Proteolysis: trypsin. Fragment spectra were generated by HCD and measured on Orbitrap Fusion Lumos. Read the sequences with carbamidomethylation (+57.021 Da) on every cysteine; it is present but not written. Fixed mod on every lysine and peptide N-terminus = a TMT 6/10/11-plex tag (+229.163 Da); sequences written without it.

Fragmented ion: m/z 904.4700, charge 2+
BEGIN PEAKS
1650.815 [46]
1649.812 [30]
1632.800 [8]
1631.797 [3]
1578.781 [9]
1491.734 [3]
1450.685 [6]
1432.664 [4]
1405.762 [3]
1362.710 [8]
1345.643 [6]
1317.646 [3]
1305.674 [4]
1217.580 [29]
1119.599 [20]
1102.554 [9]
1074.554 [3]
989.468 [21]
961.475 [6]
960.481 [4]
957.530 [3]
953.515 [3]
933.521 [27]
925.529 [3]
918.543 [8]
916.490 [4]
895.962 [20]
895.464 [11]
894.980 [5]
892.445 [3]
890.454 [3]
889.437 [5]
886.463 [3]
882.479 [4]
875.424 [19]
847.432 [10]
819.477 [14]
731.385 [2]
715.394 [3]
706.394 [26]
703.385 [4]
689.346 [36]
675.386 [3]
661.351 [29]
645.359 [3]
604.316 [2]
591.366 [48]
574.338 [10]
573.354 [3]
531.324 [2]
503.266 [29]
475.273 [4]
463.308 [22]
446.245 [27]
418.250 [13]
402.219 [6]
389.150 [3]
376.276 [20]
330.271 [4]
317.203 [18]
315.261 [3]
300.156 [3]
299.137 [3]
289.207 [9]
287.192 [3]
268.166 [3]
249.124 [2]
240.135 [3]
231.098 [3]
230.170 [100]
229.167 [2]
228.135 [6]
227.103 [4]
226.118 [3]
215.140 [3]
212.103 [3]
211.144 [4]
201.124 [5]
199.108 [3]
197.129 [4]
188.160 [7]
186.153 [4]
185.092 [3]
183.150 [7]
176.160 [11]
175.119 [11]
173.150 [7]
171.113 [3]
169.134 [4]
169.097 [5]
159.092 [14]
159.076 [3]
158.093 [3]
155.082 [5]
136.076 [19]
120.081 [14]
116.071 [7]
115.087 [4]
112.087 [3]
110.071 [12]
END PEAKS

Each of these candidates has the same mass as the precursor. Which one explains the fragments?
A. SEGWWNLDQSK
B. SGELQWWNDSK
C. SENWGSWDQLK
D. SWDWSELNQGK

Choice A (SEGWWNLDQSK).

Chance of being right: 99%
Marked peaks:
- W immonium, 159.092
- int(NL), 228.135
- intact tag, 230.170
- a1, 289.207
- b1, 317.203
- y1, 376.276
- a2, 418.250
- b2, 446.245
- y2, 463.308
- a3, 475.273
- b3, 503.266
- y3-18, 573.354
- y3-17, 574.338
- y3, 591.366
- a4, 661.351
- b4, 689.346
- y4, 706.394
- y5, 819.477
- a5, 847.432
- b5, 875.424
- precursor-18^2, 895.464
- precursor-17^2, 895.962
- y6-17, 916.490
- y6, 933.521
- a6, 961.475
- b6, 989.468
- a7, 1074.554
- b7, 1102.554
- y7, 1119.599
- b8, 1217.580
- y8, 1305.674
- a9, 1317.646
- b9, 1345.643
- y9, 1362.710
- b10, 1432.664
- y10, 1491.734